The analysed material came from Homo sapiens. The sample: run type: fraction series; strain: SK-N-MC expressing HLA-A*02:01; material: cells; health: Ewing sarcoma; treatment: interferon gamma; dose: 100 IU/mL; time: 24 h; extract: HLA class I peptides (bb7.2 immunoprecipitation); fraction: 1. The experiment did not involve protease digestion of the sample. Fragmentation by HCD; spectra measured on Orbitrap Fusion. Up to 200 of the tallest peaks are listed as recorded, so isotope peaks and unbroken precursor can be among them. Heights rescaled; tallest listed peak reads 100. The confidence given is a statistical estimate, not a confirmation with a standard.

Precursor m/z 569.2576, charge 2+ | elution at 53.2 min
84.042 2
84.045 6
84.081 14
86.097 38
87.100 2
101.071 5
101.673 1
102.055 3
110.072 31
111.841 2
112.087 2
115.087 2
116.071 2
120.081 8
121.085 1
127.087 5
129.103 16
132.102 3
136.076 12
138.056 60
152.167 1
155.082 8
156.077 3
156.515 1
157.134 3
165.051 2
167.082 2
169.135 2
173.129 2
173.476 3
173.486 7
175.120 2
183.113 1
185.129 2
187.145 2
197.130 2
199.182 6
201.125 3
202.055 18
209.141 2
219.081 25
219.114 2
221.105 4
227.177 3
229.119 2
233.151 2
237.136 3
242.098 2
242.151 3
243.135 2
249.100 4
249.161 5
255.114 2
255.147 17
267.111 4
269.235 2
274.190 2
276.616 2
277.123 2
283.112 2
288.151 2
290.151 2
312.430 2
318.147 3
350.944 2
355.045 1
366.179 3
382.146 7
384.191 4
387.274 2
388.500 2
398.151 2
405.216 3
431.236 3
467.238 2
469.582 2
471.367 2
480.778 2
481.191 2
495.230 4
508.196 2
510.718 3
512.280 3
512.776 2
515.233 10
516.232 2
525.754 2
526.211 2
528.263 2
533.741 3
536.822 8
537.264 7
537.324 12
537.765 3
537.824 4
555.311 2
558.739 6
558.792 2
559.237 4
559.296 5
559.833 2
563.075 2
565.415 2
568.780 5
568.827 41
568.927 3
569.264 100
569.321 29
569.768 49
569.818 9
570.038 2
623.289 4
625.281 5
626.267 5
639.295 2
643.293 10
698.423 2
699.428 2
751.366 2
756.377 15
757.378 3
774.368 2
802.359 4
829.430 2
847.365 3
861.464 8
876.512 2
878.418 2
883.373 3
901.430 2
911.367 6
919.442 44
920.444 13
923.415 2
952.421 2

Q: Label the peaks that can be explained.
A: [(84.05, "imm E-H2O"), (86.10, "imm L/I"), (87.10, "imm L/I M+1"), (101.07, "imm Q"), (102.06, "imm E"), (110.07, "imm H"), (136.08, "imm Y"), (155.08, "b(2)-CH4SO"), (219.08, "b(2)"), (237.14, "y(2)-H2O"), (242.15, "internal-LQ"), (249.10, "internal-EH-H2O"), (255.15, "y(2)"), (267.11, "internal-EH"), (318.15, "b(3)-CH4SO"), (366.18, "y(3)-H2O"), (382.15, "b(3)"), (384.19, "y(3)"), (398.15, "internal-MEH"), (405.22, "internal-YLQ"), (467.24, "a(4)"), (495.23, "b(4)"), (510.72, "b(8)++"), (515.23, "y(4)"), (516.23, "y(4) M+1"), (526.21, "internal-QMEH"), (533.74, "y(8)++"), (537.26, "precursor-CH4SO++"), (537.77, "precursor-CH4SO++ M+1"), (569.26, "precursor++"), (569.77, "precursor++ M+1"), (623.29, "b(5)"), (625.28, "y(5)-H2O"), (626.27, "y(5)-NH3"), (643.29, "y(5)"), (756.38, "y(6)"), (757.38, "y(6) M+1"), (883.37, "b(7)"), (901.43, "y(7)-H2O"), (919.44, "y(7)"), (920.44, "y(7) M+1")]

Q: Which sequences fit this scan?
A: AM[+15.9949]YLQMEHV (secure, 99%)

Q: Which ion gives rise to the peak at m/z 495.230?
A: The ion b(4) accounts for m/z 495.230: the first 4 residues (AMYL), charge 1+.

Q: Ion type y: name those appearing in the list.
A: y2, y3, y4, y5, y6, y7 and y8.